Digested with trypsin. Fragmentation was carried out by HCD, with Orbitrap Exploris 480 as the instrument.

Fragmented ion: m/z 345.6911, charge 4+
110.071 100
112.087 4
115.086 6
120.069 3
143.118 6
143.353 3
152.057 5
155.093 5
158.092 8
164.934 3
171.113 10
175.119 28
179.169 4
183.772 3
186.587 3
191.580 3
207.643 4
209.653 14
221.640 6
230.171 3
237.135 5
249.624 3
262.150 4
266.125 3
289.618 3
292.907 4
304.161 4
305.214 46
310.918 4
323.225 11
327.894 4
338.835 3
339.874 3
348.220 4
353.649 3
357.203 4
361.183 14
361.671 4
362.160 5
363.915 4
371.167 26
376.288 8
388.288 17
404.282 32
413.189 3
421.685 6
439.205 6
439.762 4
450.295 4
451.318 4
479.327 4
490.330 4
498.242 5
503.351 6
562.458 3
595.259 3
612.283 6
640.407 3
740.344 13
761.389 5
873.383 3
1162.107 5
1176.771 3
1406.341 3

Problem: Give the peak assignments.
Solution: y1 +R 175.12 | y2 +E 304.16 | y3 +G 361.18 | y4 +H 498.24 | y4^2 249.62 | y5 +N 612.28 | y6 +Q 740.34 | y7^2 +H 439.21 | b1 +[TMTpro]-V 404.28 | b2 +V 503.35 | b3 +H 640.41 | y1-NH3 158.09 | y5-NH3 595.26 | y6-H2O^2 361.67 | y6-NH3^2 362.16 | a1 376.29 | internal-VH 237.14 | internal-HQ 266.13 | imm(H) 110.07 | imm(R-NH3) 112.09 | tag ion 305.21

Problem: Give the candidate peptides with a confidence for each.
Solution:
- [TMTpro]-VVHQNHGER (confidence 99%)